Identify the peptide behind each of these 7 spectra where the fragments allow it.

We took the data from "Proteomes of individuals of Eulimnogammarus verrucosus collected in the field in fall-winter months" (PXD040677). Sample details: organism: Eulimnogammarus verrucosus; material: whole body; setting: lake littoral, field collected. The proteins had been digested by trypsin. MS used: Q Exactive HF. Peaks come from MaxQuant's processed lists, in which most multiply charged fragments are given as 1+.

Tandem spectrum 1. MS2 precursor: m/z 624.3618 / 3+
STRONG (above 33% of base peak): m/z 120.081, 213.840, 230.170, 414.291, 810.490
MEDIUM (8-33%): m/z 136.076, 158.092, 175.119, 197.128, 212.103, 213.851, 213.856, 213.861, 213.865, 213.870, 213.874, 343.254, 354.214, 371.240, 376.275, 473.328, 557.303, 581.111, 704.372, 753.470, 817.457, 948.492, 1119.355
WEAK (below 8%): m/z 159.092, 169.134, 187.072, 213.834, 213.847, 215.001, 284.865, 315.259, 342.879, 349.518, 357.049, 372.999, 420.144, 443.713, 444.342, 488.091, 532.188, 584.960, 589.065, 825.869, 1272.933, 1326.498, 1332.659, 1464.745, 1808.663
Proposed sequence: [+229.1629]-IAPIEGLMLFGEPVR (confidence 99%)
Marked peaks: 810.490 b6+, 414.291 b2+, 120.081 imm(F), 230.170 intact tag, 704.372 y6+, 371.240 y3+, 354.214 y3-NH3+, 557.303 y5+, 175.119 y1+, 948.492 y8+, 817.457 y7+, 343.254 b1+, 753.470 b5+, 158.092 y1-NH3+, 315.259 a1+

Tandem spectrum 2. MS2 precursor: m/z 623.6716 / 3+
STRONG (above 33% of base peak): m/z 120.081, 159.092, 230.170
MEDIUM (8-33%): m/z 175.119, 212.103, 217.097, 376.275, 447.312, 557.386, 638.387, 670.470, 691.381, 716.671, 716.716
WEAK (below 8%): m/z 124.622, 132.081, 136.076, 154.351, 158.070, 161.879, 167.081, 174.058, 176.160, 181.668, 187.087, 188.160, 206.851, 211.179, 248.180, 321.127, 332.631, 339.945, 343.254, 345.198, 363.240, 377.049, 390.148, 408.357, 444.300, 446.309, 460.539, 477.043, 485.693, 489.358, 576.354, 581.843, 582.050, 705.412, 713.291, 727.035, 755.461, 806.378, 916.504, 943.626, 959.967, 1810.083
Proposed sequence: [+42.0106]-MFSWINK[+229.1629]DEAK[+229.1629] (confidence 99%)
Marked peaks: 120.081 imm(F), 230.170 intact tag, 159.092 imm(W), 376.275 y1+, 691.381 y4+, 447.312 y2+, 638.387 y7++, 581.843 y6++, 321.127 b2+, 576.354 y3+, 390.148 b3-H2O+, 174.058 b1+

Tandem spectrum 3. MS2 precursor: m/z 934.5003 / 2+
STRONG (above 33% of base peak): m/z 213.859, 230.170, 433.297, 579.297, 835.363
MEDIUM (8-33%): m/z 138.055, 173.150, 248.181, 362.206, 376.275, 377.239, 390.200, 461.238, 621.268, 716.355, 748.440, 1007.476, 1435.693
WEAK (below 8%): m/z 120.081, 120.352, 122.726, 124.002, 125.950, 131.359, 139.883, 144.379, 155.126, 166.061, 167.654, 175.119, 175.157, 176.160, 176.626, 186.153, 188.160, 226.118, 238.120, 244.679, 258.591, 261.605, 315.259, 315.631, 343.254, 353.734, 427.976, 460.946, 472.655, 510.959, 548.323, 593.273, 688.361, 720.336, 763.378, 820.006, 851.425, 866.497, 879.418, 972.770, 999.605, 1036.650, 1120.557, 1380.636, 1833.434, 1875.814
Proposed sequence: [+229.1629]-FSDHYQLSIDGK[+229.1629] (confidence 99%)
Marked peaks: 230.170 intact tag, 579.297 b3+, 433.297 y2+, 716.355 b4+, 376.275 y1+, 1007.476 b6+, 748.440 y5+, 377.239 b1+, 1435.693 b10+, 879.418 b5+, 548.323 y3+, 1120.557 b7+, 120.081 imm(F), 851.425 a5+, 688.361 a4+

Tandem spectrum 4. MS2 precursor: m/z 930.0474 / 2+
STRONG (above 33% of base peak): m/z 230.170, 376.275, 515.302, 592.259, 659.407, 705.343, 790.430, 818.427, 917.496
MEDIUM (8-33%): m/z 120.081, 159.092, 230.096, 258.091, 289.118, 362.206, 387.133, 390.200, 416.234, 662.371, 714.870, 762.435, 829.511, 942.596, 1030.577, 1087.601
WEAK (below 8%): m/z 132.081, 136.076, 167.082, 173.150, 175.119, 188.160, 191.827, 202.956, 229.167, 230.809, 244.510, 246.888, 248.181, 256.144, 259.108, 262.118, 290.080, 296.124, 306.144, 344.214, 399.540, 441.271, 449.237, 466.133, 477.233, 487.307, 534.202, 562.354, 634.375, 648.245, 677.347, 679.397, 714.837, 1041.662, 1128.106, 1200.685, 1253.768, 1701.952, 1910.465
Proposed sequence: [+229.1629]-C[+57.0215]SDLIVLGLPWK[+229.1629] (confidence 99%)
Marked peaks: 592.259 b3+, 659.407 y3+, 230.170 intact tag, 790.430 a5+, 818.427 b5+, 705.343 b4+, 376.275 y1+, 917.496 b6+, 159.092 imm(W), 1087.601 b8+, 390.200 b1+, 942.596 y6+, 362.206 a1+, 829.511 y5+, 1030.577 b7+, 1041.662 y7+, 1200.685 b9+, 441.271 int DLIV, 449.237 a2+, 677.347 a4+, 562.354 y2+, 477.233 b2+

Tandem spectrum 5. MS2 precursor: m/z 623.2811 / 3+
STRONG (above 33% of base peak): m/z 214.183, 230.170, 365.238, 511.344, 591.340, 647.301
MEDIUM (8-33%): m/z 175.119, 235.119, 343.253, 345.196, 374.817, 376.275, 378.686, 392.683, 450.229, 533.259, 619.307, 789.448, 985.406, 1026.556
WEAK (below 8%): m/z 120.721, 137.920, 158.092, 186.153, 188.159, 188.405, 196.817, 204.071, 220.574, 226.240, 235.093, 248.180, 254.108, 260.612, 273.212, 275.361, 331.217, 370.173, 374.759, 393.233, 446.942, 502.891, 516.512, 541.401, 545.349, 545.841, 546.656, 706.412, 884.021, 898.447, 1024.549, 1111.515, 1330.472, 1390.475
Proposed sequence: [+229.1629]-DMGNHVSMMADSTSR (confidence 99%)
Marked peaks: 230.170 intact tag, 647.301 b4+, 175.119 y1+, 985.406 y9+, 619.307 a4+, 450.229 y4+, 392.683 b5++, 533.259 b3+, 345.196 b1+, 158.092 y1-NH3+

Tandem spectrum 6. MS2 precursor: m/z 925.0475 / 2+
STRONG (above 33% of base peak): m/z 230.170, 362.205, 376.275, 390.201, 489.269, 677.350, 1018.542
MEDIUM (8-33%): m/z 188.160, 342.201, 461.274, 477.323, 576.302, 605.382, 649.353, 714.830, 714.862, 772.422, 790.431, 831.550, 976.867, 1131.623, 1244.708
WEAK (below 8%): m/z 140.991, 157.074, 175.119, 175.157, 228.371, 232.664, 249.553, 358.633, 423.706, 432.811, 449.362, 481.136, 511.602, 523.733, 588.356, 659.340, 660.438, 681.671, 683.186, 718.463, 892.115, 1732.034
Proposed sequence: [+229.1629]-C[+57.0215]VSTLLDLIQTK[+229.1629] (confidence 99%)
Marked peaks: 230.170 intact tag, 390.201 b1+, 1018.542 b7+, 677.350 b4+, 376.275 y1+, 489.269 b2+, 362.205 a1+, 790.431 b5+, 605.382 y3+, 477.323 y2+, 461.274 a2+, 831.550 y5+, 1131.623 b8+, 649.353 a4+, 772.422 b5-H2O+, 576.302 b3+, 342.201 int LLD, 1244.708 b9+, 718.463 y4+, 659.340 b4-H2O+, 588.356 y3-NH3+

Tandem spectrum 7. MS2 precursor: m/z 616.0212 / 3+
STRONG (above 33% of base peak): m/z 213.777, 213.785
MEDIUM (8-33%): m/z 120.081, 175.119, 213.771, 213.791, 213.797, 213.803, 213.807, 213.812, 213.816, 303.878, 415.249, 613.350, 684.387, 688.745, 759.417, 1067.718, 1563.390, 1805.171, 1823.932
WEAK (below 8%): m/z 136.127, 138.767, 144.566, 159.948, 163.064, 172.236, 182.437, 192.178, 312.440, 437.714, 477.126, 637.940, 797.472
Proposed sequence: [+229.1629]-ANPTALLLSAVMM[+15.9949]LR (confidence 45%) / [+229.1629]-ANPTALLLSAVM[+15.9949]MLR (confidence 45%)
Positional isomers that this scan does not fully resolve.
Marked peaks (first sequence): 684.387 b5+, 415.249 b2+, 759.417 y7-CH4SO+, 175.119 y1+, 613.350 b4+, 797.472 b6+